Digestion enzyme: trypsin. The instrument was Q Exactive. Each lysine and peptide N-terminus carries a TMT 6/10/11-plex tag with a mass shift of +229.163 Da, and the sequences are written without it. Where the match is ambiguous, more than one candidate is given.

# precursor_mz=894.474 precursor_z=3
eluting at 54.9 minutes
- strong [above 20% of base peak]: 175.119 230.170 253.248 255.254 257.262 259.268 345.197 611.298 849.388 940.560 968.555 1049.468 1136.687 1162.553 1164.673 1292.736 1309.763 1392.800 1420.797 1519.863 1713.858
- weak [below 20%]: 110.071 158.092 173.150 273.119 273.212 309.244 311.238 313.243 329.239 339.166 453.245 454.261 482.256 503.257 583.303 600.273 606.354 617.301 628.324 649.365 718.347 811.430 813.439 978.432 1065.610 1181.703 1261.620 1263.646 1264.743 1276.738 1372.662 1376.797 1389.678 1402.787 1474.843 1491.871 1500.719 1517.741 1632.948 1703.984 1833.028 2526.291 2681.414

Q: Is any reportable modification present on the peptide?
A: No, none.

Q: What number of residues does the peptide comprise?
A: Its length is 20 residues.

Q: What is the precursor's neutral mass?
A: A neutral mass of 2680.400 Da follows from (m/z − 1.00728) × 3.

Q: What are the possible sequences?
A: DHEKPVQQVIAEMTNGGVDR
Chance of being right: 0.99

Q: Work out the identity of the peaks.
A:
  110.07 immonium H
  158.09 y1-NH3
  175.12 y1
  230.17 tag ion
  273.12 y2-NH3
  345.20 b1
  453.25 int PVQQ
  454.26 a2
  482.26 b2
  503.26 y5
  583.30 a3
  600.27 y6-NH3
  611.30 b3
  617.30 y6
  718.35 y7
  849.39 y8
  940.56 a4
  968.56 b4
  978.43 y9
  1049.47 y10
  1065.61 b5
  1136.69 a6
  1162.55 y11
  1164.67 b6
  1261.62 y12
  1264.74 a7
  1292.74 b7
  1372.66 y13-NH3
  1389.68 y13
  1392.80 a8
  1402.79 b8-H2O
  1420.80 b8
  1491.87 a9
  1500.72 y14-NH3
  1517.74 y14
  1519.86 b9
  1632.95 b10
  1703.98 b11
  1713.86 y16
  1833.03 b12
  2681.41 prec